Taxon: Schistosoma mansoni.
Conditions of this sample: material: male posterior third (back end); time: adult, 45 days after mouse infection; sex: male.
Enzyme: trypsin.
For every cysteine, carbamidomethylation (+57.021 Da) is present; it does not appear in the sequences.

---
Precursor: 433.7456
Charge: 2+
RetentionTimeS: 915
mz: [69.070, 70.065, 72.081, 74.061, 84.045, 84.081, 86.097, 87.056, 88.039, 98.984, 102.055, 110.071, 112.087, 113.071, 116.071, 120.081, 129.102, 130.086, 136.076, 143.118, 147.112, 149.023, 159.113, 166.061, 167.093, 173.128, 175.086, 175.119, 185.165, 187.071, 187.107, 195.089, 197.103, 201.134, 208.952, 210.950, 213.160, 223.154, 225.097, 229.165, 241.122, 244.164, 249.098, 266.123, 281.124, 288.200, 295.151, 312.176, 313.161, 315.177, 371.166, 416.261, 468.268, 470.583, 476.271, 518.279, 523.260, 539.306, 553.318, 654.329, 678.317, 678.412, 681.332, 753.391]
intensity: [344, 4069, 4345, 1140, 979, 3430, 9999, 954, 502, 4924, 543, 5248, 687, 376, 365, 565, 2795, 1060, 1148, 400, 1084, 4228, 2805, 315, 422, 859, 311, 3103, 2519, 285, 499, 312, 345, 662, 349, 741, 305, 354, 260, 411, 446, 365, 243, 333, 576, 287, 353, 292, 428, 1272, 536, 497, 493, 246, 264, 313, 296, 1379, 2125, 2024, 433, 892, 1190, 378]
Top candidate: IVDAGVHR
Probability: 99%
Modified residues: none; Monoisotopic mass: 865.4770 Da; Precursor error: -0.4 ppm; Intensity explained: 40%; Bonds covered: 6 of 7; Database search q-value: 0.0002; Order not shown by the fragments: G5-V6
Peak labels:
ion	m/z
y1	175.119
y2	312.176
y4	468.268
y5	539.306
y6	654.329
y7	753.391
b2	213.160
y2-NH3	295.151
a2	185.165
imm V	72.081
imm L/I	86.097
imm D	88.039
imm H	110.071
imm R-NH3	112.087